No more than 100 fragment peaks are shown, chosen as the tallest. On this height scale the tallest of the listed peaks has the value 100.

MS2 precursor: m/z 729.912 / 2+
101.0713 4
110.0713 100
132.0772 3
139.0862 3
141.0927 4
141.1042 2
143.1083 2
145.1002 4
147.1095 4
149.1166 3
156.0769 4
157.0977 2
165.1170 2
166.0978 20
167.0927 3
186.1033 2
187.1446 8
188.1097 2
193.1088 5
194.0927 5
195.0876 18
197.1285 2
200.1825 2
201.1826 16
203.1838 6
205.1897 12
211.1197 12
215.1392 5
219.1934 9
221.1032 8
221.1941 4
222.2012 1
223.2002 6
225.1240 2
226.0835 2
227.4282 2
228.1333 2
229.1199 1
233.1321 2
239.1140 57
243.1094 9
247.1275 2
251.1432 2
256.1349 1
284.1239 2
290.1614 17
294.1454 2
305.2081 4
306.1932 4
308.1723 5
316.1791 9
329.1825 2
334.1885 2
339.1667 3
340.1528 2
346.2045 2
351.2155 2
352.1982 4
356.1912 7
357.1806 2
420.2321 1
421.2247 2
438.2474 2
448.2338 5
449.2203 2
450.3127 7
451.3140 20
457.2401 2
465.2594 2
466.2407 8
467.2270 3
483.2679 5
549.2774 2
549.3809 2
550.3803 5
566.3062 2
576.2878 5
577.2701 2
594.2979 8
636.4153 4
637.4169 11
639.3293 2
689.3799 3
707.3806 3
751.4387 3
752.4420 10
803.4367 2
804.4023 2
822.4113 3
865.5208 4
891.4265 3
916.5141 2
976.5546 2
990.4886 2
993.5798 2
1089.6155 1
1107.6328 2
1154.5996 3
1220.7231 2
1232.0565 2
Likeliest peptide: HTLNQIDSVK[iTRAQ8plex]
Confidence: confident, 99%
Not ruled out: none
Modifications: an iTRAQ 8-plex tag on K10 | Cleavages seen: 8 of 9
Fragment matches:
451.3140: y1
550.3803: y2
637.4169: y3
752.4420: y4
865.5208: y5
993.5798: y6
1107.6328: y7
1220.7231: y8
239.1140: b2
352.1982: b3
466.2407: b4
594.2979: b5
707.3806: b6
822.4113: b7
976.5546: y6-NH3
1089.6155: y7-H2O
221.1032: b2-H2O
334.1885: b3-H2O
448.2338: b4-H2O
449.2203: b4-NH3
576.2878: b5-H2O
577.2701: b5-NH3
689.3799: b6-H2O
804.4023: b7-H2O
891.4265: b8-H2O
990.4886: b9-H2O
211.1197: a2
438.2474: a4
566.3062: a5
187.1446: internal-TL-CO
197.1285: internal-TL-H2O
215.1392: internal-TL
228.1333: internal-LN
229.1199: internal-ID
243.1094: internal-NQ
329.1825: internal-TLN
356.1912: internal-LNQ
457.2401: internal-TLNQ
101.0713: immonium Q
110.0713: immonium H

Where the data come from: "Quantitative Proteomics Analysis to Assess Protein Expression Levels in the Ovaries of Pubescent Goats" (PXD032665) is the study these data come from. organism=Capra hircus. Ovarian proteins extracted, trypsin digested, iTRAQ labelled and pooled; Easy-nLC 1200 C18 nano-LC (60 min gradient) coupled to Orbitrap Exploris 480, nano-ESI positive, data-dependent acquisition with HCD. Experimental condition: strain: Anhui white goat; material: ovary; itraq mix: prepubertal and pubertal ovaries. Digest: trypsin.